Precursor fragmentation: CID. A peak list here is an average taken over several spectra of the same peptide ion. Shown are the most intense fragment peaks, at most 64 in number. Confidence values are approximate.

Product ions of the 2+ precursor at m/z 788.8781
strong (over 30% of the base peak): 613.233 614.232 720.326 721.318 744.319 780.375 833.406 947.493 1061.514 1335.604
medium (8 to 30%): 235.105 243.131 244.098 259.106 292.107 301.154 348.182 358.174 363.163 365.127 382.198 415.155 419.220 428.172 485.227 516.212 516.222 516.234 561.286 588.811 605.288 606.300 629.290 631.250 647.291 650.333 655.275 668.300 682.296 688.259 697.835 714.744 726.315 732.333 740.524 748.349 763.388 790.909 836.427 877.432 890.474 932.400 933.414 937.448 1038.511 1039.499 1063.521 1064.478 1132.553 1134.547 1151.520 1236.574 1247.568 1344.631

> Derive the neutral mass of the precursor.
In daltons, 1575.742, from (m/z − 1.00728) × 2.

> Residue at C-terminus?
Lysine, symbol K.

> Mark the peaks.
b2+ at 243.13 | y3+ at 348.18 | y4+ at 419.22 | b5+ at 516.23 | y5+ at 605.29 | y5+ isotope at 606.30 | b6-H2O+ at 613.23 | b6+ at 631.25 | y6+ at 720.33 | y6+ isotope at 721.32 | b7-H2O+ at 726.32 | b7+ at 744.32 | y7+ at 833.41 | y9+ at 1061.51 | y10+ at 1132.55 | y11+ at 1247.57

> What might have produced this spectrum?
{"EISDADILDWANSK": 0.99}

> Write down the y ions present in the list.
y3, y4, y5, y6, y7, y9, y10 and y11.

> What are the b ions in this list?
b2, b5, b6 and b7.